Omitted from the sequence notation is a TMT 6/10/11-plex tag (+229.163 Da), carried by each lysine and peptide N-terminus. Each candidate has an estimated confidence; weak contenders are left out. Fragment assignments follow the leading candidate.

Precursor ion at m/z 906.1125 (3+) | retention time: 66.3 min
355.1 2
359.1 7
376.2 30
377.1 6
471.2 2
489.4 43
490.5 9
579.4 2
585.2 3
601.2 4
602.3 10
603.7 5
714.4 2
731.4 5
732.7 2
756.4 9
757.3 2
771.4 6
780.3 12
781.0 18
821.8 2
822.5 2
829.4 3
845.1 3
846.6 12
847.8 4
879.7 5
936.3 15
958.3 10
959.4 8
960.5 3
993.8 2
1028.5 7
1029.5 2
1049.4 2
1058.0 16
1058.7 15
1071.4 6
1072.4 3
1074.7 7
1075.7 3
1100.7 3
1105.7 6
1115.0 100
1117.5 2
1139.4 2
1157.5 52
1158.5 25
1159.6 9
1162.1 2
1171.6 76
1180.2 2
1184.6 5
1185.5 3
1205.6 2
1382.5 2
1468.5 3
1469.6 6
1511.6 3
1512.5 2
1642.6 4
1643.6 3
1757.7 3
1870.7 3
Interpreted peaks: 359.1 [b1+]; 376.2 [y1+]; 377.1 [y1+ 13C]; 489.4 [y2+]; 490.5 [y2+ 13C]; 585.2 [b3+]; 602.3 [y3+]; 731.4 [y4+]; 756.4 [b11++]; 771.4 [b5+]; 780.3 [y11++]; 821.8 [b12++]; 829.4 [y5-NH3+]; 845.1 [y12++]; 846.6 [y5+]; 936.3 [b14++]; 1028.5 [b7+]; 1029.5 [b7+ 13C]; 1074.7 [y7+]; 1075.7 [y7+ 13C]; 1105.7 [b17-H2O++]; 1115.0 [b17++]; 1139.4 [b8-H2O+]; 1157.5 [b8+]; 1158.5 [b8+ 13C]; 1205.6 [y8+]; 1382.5 [b10+]; 1511.6 [b11+]; 1512.5 [b11+ 13C]; 1642.6 [b12+]; 1643.6 [b12+ 13C]; 1757.7 [b13+]; 1870.7 [b14+]
Best hit: EPEGEEQEPQEMDIDEILK
Posterior probability: 0.99
Other contenders: none found
PTMs: only the fixed ones
Formula: C110[13C]8H188N24[15N]2O44S
Monoisotopic mass: 2715.3203 Da
Matched intensity: 64%
Bond coverage: 14 of 18
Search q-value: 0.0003
Protein match: Chromodomain-helicase-DNA-binding protein 1 (CHD1, O14646)
Position in protein: 979-997
Species: Homo sapiens
Neutral mass: 2715.316 Da

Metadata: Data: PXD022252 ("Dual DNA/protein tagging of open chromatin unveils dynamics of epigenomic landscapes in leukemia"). The sample comes from Homo sapiens. The sample: material: nuclear lysate; extract: streptavidin enrichment of biotin-tagged chromatin proteins. The proteins had been digested by trypsin. Spectra were recorded on LTQ Orbitrap using CID fragmentation. Expect fragment mass errors of up to 0.5 m/z.